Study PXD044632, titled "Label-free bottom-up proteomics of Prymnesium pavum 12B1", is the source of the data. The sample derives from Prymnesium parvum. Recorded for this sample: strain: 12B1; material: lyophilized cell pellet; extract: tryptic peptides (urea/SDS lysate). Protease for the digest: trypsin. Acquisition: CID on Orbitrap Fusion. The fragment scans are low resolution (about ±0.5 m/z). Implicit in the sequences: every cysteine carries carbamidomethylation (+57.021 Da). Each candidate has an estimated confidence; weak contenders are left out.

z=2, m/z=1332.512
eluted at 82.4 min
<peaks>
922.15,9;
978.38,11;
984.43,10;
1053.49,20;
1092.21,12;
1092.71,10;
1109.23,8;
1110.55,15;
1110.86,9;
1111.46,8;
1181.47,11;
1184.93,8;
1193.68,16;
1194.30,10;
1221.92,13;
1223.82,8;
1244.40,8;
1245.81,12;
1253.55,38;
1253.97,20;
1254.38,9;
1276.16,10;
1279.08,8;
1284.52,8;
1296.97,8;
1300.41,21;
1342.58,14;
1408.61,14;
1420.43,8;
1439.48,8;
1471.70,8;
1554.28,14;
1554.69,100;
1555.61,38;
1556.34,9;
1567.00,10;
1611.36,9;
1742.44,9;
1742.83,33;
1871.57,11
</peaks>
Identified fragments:
* 1554.69 = y13
* 1555.61 = y13 13C
* 1253.55 = y22^2
* 1742.83 = y15
* 1053.49 = y9
* 1110.55 = b11
* 1342.58 = y11
* 1092.21 = b11-H2O
* 978.38 = y8-H2O
* 1871.57 = y16
* 1611.36 = b15
* 922.15 = b9
* 1296.97 = y23^2
* 1244.40 = y22-H2O^2
First choice: ASPM(ox)GDM(ox)AEGMPDCEGPTMYDLEK
Certainty: 85%
Other possibilities: other (confidence 15%)
Modifications: oxidation on M4 and oxidation on M7 | Calculated mass: 2663.0206 Da | Backbone bonds with an ion: 7 of 23 | Organism: Prymnesium parvum | Observed mass: 2663.009 Da